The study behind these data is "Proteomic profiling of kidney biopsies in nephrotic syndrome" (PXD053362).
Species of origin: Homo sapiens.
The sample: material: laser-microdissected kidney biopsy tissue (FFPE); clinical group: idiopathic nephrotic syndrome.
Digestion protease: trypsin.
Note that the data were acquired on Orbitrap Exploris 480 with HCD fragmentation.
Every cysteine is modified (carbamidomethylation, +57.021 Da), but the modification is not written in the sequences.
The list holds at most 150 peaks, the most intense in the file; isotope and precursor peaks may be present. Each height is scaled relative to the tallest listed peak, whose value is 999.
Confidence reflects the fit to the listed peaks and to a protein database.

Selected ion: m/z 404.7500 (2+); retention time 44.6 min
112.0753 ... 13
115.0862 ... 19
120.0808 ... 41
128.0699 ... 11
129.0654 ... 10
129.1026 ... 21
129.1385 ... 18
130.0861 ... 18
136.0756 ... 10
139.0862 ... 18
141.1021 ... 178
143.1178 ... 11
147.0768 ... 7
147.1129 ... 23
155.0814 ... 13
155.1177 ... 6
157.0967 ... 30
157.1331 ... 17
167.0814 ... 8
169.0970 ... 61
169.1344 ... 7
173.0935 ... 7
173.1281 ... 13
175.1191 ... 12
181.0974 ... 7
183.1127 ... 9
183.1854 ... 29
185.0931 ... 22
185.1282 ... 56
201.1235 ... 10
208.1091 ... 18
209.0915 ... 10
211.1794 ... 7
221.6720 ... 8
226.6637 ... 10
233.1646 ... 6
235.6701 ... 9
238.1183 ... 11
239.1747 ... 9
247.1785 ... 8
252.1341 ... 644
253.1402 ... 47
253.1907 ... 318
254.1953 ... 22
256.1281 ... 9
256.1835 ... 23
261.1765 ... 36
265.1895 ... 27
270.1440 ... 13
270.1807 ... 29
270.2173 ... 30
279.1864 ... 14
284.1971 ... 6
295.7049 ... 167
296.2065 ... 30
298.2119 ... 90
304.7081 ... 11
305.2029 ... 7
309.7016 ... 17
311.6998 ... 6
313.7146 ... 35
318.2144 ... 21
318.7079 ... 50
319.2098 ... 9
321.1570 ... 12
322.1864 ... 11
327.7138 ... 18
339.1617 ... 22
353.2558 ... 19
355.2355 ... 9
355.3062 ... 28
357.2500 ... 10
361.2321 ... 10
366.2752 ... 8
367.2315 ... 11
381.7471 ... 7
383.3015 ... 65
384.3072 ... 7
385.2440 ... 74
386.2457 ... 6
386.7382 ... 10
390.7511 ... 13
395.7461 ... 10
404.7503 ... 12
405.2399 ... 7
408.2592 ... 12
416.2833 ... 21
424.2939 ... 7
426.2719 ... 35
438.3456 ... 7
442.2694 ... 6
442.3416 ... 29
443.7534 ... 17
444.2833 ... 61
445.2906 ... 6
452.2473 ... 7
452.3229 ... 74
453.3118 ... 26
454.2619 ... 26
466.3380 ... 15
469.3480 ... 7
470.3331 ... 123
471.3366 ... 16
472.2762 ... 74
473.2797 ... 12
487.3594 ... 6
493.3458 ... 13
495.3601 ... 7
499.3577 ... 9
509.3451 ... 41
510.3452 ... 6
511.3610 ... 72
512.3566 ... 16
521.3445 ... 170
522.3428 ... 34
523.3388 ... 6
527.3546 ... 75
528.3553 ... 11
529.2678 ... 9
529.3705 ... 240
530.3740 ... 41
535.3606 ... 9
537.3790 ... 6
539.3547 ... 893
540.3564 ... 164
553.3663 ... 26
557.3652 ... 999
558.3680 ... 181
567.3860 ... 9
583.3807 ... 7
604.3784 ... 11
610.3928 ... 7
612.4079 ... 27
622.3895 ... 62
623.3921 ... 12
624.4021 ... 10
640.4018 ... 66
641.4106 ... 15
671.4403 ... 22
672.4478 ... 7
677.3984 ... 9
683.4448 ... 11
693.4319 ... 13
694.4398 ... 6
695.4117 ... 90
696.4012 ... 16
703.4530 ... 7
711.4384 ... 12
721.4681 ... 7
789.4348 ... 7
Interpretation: PPGSLLPK
Match confidence: likely
Measured neutral mass: 807.485 Da
Interpreted peaks:
* 129.10 = y1-H2O
* 130.09 = y1-NH3
* 147.11 = y1
* 155.08 = int PG
* 173.13 = int SL-CO
* 183.11 = int SL-H2O
* 201.12 = int SL
* 235.67 = y4++
* 252.13 = b3
* 253.14 = b3 isotope
* 270.18 = y5-H2O++
* 279.19 = y5++
* 321.16 = b4-H2O
* 357.25 = y3
* 395.75 = precursor-H2O++
* 404.75 = precursor++
* 452.25 = b5
* 452.32 = y4-H2O
* 453.31 = y4-NH3
* 470.33 = y4
* 471.34 = y4 isotope
* 539.35 = y5-H2O
* 540.36 = y5-H2O isotope
* 557.37 = y5
* 558.37 = y5 isotope
* 693.43 = y7-H2O
* 694.44 = y7-H2O isotope
* 711.44 = y7